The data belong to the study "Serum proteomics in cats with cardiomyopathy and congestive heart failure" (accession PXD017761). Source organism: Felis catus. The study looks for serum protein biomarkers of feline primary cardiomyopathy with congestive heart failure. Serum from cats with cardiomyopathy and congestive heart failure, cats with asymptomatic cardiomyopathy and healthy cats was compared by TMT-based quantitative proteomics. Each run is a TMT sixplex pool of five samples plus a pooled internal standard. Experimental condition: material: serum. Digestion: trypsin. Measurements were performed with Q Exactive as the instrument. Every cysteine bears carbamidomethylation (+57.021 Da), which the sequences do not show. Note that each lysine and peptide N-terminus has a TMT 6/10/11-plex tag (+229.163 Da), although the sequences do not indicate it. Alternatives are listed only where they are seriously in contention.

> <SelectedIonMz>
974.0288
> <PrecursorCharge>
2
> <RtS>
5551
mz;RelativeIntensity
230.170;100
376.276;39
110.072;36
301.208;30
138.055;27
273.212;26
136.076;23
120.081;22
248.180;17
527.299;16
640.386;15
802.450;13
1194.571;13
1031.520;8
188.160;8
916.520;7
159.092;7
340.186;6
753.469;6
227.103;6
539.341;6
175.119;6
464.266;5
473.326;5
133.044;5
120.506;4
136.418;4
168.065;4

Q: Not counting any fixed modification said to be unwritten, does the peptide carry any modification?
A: No, none.

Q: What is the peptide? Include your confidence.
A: APELLYYAEEYK (prob. 99%)

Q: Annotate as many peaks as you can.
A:
* 230.170 = intact tag
* 376.276 = y1
* 301.208 = b1
* 273.212 = a1
* 136.076 = immonium Y
* 527.299 = b3
* 640.386 = b4
* 1194.571 = y7
* 1031.520 = y6
* 916.520 = b6
* 340.186 = PEL internal
* 753.469 = b5
* 227.103 = PE internal
* 539.341 = y2

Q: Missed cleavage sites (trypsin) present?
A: The peptide contains none.